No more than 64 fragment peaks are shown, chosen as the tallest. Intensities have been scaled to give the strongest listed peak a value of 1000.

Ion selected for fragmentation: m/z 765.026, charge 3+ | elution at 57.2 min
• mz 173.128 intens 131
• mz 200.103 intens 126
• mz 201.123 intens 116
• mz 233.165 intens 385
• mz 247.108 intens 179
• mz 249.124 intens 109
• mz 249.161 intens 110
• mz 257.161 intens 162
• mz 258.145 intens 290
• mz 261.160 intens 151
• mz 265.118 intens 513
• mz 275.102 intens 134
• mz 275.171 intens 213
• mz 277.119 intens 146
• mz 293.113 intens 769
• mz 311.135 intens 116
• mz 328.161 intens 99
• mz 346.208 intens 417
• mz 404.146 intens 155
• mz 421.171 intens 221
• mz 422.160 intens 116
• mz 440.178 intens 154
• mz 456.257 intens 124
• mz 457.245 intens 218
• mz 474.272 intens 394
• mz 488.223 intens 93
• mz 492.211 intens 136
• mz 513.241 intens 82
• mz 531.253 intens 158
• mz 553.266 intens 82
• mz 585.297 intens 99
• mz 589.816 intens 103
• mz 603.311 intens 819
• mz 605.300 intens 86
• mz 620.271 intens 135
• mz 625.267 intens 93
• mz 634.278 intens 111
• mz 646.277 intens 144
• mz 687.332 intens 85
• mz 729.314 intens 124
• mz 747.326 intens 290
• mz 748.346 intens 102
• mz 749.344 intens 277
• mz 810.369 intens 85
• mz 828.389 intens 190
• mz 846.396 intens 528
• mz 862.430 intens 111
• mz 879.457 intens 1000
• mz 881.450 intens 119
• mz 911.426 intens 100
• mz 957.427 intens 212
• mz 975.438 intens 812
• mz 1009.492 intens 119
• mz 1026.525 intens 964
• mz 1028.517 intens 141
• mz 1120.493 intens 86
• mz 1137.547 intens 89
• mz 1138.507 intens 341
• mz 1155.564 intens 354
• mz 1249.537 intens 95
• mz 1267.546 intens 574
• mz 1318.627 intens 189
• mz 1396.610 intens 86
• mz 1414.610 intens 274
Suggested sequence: GGSSK(+114.04)DTVEYEFIYEQAQK - high, 99%
Modified residues: a diglycine remnant of ubiquitin on K5
Calculated mass: 2292.0546 Da
Matched intensity: 89%
Bond coverage: 12 of 18
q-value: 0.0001
Protein: E3 ubiquitin-protein ligase RNF213 (Rnf213, E9Q555)
Organism: Mus musculus
Order taken from the database: G1-K5, I13-Y14, Q18-K19
Marked peaks:
* 173.13 = internal TV-CO
* 200.10 = internal QA
* 201.12 = internal TV
* 233.17 = internal FI-CO
* 249.12 = internal EF-CO
* 257.16 = y2-H2O
* 258.15 = y2-NH3
* 261.16 = internal FI
* 265.12 = internal EY-CO
* 275.10 = internal EY-H2O
* 275.17 = y2
* 277.12 = internal EF
* 293.11 = internal EY
* 328.16 = internal QAQ
* 346.21 = y3
* 421.17 = internal YEQ
* 440.18 = internal YEF
* 456.26 = y4-H2O
* 457.25 = y4-NH3
* 474.27 = y4
* 488.22 = b9^2
* 492.21 = internal YEQA
* 513.24 = b5-H2O
* 531.25 = b5
* 553.27 = internal YEFI
* 585.30 = y5-H2O
* 603.31 = y5
* 625.27 = b11-H2O^2
* 634.28 = b11^2
* 646.28 = b6
* 729.31 = b7-H2O
* 747.33 = b7
* 749.34 = y6-NH3
* 828.39 = b8-H2O
* 846.40 = b8
* 862.43 = y7-NH3
* 879.46 = y7
* 957.43 = b9-H2O
* 975.44 = b9
* 1009.49 = y8-NH3
* 1026.53 = y8
* 1120.49 = b10-H2O
* 1138.51 = b10
* 1155.56 = y9
* 1249.54 = b11-H2O
* 1267.55 = b11
* 1318.63 = y10
* 1396.61 = b12-H2O
* 1414.61 = b12

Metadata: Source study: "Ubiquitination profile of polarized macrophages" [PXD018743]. The sample comes from Mus musculus. Proteolysis was carried out with trypsin. Instrument: Q Exactive, HCD.